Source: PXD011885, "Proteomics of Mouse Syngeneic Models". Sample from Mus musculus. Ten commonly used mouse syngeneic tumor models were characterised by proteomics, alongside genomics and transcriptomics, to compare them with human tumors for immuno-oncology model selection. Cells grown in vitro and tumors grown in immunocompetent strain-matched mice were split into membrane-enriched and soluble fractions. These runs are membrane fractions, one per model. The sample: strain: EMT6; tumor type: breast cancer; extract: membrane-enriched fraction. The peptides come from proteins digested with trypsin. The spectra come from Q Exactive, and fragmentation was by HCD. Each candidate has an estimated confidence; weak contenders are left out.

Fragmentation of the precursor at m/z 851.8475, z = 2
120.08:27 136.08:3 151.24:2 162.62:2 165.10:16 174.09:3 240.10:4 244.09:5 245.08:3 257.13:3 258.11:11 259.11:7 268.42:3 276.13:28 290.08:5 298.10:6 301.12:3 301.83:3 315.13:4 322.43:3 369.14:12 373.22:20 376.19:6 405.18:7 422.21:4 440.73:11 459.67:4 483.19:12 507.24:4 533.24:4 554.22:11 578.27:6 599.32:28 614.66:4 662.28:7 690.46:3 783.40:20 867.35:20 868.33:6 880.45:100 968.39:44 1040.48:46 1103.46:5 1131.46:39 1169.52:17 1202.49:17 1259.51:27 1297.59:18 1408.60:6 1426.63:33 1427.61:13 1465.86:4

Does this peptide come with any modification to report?
Yes. To report: carbamidomethylation on C9.

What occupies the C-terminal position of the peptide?
Arginine [R].

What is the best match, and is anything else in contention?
{"EADQGAYTC(+57.02)EAMNSR": "99%"}

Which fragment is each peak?
136.08 -> immonium Y; 257.13 -> internal QGA; 298.10 -> b3-H2O; 301.12 -> internal DQG; 315.13 -> internal ADQ; 376.19 -> y3; 483.19 -> b5-H2O; 507.24 -> y4; 554.22 -> b6-H2O; 578.27 -> y5; 867.35 -> y7; 968.39 -> y8; 1131.46 -> y9; 1202.49 -> y10; 1259.51 -> y11
Likely co-fragmented peptide: FQEQEC(+57.02)PPSPEPTR [z=2] - 276.13 -> b2; 373.22 -> y3; 405.18 -> b3; 533.24 -> b4; 599.32 -> y5; 662.28 -> b5; 783.40 -> y7; 880.45 -> y8; 1040.48 -> y9; 1297.59 -> y11; 1426.63 -> y12